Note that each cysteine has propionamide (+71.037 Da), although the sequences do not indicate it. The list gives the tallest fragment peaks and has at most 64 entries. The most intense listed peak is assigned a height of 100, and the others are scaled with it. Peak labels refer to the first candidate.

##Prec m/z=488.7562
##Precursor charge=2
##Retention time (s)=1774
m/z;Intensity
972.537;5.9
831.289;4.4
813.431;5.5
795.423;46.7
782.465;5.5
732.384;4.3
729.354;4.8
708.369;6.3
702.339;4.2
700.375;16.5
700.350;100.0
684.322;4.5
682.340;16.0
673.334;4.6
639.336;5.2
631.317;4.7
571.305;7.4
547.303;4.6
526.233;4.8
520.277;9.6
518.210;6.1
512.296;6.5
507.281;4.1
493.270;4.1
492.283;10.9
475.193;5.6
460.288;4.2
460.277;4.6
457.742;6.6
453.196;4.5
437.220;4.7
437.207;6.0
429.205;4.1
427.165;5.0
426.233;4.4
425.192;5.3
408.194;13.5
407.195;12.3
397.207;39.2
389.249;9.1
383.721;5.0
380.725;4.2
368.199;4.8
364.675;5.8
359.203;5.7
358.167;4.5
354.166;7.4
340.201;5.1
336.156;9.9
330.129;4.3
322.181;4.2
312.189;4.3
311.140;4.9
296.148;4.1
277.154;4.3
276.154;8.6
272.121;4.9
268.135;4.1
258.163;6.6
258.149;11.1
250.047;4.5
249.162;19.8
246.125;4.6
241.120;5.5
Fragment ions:
ion	m/z
y2	276.154
y4	460.277
y5	571.305
y6	700.350
y7	813.431
b2	277.154
y6-H2O	682.340
y7-H2O	795.423
a2	249.162
int IEE(-h2o)-H2O	336.156
int IEE(-h2o)	354.166
Assignment: YIEE(-h2o)AIEK - 65% or YIE(-h2o)EAIEK - 25%
The peaks do not settle the modification site.
Protein: Glutamine synthetase (GLUL, P15104); Position in protein: 269-276; Observed mass: 975.498 Da

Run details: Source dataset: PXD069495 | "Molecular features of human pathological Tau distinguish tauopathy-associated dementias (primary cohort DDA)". The sample was sourced from Homo sapiens. Proteolysis: trypsin. The experiment used timsTOF Pro as its mass spectrometer.